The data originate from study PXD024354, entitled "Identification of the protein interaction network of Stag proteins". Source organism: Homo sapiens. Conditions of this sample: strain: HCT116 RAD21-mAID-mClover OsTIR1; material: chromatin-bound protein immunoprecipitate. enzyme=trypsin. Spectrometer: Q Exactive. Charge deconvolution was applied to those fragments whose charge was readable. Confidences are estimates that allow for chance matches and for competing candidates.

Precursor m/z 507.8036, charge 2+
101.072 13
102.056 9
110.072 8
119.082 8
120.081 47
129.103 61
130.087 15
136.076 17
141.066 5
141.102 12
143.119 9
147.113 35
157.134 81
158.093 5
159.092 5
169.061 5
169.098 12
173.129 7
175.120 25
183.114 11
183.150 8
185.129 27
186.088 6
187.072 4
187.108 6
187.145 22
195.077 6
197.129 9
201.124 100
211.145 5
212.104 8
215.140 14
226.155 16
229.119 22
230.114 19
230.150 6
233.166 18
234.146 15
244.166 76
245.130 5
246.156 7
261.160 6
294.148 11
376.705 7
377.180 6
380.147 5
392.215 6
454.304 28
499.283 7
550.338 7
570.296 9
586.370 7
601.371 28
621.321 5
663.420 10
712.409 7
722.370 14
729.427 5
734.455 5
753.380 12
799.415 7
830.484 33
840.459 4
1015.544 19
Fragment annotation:
147.11 → y1
244.17 → y2
454.30 → y4
601.37 → y5
729.43 → y6
830.48 → y7
185.13 → b2
129.10 → y1-H2O
130.09 → y1-NH3
226.16 → y2-H2O
712.41 → y6-NH3
157.13 → a2
101.07 → imm Q
120.08 → imm F
Top candidate: ALTQFPLPK
Reliability: near certain, 99%
Modifications: none; Calculated monoisotopic mass: 1013.5910 Da; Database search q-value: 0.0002; Precursor neutral mass: 1013.593 Da; Residues the ladder does not order: A1-L2, P6-L7